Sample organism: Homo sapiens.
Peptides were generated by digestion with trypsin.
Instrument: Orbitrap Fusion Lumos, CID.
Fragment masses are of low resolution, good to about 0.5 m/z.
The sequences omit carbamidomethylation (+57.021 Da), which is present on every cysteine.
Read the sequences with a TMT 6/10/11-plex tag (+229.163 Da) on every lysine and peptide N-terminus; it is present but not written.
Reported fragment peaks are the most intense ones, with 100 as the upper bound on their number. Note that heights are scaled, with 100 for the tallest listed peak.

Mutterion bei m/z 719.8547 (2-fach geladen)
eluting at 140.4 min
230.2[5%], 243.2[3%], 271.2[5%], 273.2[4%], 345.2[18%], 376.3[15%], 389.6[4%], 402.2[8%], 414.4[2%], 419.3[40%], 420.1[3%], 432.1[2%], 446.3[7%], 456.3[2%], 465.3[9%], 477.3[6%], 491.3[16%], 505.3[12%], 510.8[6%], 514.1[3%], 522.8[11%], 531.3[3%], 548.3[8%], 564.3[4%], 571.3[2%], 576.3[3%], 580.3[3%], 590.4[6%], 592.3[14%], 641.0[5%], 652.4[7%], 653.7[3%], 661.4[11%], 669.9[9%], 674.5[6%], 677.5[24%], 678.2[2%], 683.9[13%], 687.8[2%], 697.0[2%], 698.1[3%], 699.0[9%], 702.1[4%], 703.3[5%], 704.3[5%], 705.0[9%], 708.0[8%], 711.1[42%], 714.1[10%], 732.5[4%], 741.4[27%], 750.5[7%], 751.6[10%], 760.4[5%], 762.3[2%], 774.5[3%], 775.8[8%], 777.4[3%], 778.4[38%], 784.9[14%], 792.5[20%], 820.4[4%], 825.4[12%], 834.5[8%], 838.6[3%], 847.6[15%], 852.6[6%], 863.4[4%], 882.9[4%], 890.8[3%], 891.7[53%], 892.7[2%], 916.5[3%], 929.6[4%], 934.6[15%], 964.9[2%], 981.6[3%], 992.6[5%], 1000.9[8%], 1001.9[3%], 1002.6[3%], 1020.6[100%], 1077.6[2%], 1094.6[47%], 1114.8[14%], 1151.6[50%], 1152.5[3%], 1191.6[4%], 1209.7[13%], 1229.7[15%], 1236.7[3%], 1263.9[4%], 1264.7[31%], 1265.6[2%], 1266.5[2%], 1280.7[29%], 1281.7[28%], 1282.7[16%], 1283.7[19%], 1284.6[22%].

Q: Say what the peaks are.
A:
345.2	b1
419.3	y3
420.1	y3 iso1
477.3	a2
505.3	b2
548.3	y4
592.3	b3
661.4	y5
711.1	p-H2O++
750.5	a4
760.4	b4-H2O
778.4	b4
847.6	y6
891.7	b5
892.7	b5 iso1
916.5	y7-H2O
934.6	y7
1002.6	b6-H2O
1020.6	b6
1077.6	y8-NH3
1094.6	y8
1151.6	b7
1152.5	b7 iso1
1236.7	a8
1264.7	b8
1265.6	b8 iso1

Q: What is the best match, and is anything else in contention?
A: DCSWIEMIR (99%)